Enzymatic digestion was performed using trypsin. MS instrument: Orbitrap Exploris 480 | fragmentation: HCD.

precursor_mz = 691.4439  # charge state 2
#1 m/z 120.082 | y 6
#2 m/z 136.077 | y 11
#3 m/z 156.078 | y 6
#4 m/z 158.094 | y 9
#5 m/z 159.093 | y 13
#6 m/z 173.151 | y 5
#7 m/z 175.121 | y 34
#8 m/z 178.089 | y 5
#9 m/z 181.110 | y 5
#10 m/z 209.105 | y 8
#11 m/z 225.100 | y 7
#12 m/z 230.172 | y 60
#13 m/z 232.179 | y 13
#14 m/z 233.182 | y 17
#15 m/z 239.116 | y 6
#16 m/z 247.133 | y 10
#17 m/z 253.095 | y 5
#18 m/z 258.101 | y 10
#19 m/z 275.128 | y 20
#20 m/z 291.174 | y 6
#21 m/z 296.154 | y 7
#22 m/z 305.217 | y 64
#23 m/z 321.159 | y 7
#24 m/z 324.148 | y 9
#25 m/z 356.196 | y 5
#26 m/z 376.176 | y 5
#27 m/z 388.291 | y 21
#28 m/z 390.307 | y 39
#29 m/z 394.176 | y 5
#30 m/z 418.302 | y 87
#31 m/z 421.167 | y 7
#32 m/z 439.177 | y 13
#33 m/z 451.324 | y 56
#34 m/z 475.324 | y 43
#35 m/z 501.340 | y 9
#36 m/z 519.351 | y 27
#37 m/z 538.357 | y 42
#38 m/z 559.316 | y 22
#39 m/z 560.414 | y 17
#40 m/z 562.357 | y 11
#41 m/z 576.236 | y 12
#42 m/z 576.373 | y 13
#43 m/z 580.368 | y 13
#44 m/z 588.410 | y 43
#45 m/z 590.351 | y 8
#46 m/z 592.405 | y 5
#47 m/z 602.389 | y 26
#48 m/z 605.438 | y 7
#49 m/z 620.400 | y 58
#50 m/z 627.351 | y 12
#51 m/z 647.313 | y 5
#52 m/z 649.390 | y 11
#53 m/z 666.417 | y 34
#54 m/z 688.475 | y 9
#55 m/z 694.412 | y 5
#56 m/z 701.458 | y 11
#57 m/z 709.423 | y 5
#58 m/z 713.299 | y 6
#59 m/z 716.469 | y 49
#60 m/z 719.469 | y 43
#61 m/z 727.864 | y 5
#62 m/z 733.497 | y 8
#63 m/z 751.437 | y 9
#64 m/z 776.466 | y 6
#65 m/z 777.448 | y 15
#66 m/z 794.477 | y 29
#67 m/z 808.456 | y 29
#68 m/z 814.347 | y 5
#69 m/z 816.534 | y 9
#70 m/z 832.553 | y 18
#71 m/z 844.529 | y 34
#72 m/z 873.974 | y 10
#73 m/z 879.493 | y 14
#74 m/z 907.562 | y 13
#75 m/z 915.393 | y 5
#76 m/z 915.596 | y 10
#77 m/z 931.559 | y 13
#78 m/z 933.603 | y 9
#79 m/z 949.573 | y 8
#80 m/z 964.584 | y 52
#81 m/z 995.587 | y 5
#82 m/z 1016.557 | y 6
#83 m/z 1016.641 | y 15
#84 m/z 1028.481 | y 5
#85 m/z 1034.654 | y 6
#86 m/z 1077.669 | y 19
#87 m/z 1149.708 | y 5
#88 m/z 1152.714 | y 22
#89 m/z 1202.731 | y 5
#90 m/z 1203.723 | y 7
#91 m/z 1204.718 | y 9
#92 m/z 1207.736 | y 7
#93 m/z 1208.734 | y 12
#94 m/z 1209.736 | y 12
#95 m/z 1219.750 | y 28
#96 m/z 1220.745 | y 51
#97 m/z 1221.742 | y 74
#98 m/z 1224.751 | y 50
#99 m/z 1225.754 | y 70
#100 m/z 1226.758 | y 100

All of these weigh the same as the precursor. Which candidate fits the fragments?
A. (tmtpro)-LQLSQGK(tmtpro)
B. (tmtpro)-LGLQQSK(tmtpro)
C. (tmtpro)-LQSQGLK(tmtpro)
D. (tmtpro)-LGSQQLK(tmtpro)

(tmtpro)-LGLQQSK(tmtpro) (B).

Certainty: 0.99
Marked peaks: 451.32 -> y1 +K(tmtpro), 538.36 -> y2 +S, 666.42 -> y3 +Q, 794.48 -> y4 +Q, 907.56 -> y5 +L, 964.58 -> y6 +G, 418.30 -> b1 +(tmtpro)-L, 475.32 -> b2 +G, 588.41 -> b3 +L, 716.47 -> b4 +Q, 844.53 -> b5 +Q, 931.56 -> b6 +S, 649.39 -> y3-NH3, 776.47 -> y4-H2O, 777.45 -> y4-NH3, 390.31 -> a1, 560.41 -> a3, 688.48 -> a4, 816.53 -> a5, 305.22 -> intact tag